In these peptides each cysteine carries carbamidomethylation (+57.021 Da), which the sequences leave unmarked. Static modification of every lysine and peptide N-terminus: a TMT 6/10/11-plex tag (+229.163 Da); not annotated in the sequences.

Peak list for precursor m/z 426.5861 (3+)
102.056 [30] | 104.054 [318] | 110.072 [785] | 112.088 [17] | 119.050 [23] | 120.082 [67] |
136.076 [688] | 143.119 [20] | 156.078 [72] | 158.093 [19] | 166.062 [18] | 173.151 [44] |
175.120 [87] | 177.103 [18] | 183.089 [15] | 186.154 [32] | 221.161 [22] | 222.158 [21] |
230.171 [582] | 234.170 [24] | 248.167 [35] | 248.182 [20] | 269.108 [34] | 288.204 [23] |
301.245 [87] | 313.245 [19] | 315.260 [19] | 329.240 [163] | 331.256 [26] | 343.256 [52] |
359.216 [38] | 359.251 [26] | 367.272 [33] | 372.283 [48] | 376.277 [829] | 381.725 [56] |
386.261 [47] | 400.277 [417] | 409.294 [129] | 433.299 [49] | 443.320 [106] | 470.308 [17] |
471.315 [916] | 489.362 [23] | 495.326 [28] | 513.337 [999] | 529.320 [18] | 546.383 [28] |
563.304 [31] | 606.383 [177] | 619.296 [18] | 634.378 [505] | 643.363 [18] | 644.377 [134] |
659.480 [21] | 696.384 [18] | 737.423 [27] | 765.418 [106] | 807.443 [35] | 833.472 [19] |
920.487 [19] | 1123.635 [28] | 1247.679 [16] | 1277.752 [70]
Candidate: VAAYMHK (confident, 99%)
Modified residues: only the fixed ones; Molecular formula: C53[13C]8H98N12[15N]2O13S; Bonds covered: 6 of 6; Protein match: ABC-type transporter, periplasmic component: HAAT family (livK1, Q0K8G3); Location: 327-333
Explained peaks: 104.054 immonium M, 110.072 immonium H, 136.076 immonium Y, 230.171 tag ion, 269.108 internal MH, 301.245 a1, 329.240 b1, 359.251 y1-NH3, 372.283 a2, 376.277 y1, 400.277 b2, 443.320 a3, 471.315 b3, 495.326 y2-H2O, 513.337 y2, 606.383 a4, 634.378 b4, 644.377 y3, 737.423 a5, 765.418 b5, 807.443 y4, 1277.752 precursor

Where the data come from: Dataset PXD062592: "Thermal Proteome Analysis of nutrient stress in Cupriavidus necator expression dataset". The sample is from Cupriavidus necator H16. Experimental condition: strain: H16; material: cells. Peptides were produced with trypsin as the protease. Instrument of acquisition: Q Exactive. Multiply charged fragments may be listed at their singly charged m/z, since the data were charge-deconvoluted.